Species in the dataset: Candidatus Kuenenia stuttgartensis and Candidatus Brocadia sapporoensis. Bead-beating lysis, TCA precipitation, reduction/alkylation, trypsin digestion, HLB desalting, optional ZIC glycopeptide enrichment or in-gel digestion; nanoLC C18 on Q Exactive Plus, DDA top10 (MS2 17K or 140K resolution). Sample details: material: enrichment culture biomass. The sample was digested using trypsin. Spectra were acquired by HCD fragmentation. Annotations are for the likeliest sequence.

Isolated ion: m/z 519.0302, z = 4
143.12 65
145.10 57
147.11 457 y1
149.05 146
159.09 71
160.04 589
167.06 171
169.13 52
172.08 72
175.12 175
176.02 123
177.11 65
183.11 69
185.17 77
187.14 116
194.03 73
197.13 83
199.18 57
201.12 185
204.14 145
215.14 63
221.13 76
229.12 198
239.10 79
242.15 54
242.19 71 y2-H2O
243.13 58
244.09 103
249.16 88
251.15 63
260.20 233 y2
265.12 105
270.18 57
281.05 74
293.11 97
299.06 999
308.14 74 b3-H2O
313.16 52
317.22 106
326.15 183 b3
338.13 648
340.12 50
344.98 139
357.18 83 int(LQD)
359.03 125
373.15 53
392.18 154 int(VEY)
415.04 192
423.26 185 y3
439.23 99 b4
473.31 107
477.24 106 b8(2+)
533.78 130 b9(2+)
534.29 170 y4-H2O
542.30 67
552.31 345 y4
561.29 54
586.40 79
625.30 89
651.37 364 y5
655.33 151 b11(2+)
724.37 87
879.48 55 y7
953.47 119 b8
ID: TSHLKQQ[+0.9840]ELQDLVEYLK
Assignment confidence: 50%
Also possible: TSHLKQ[+0.9840]QELQDLVEYLK (confidence 45%)
The site of the modification is ambiguous.
Measured neutral mass: 2072.092 Da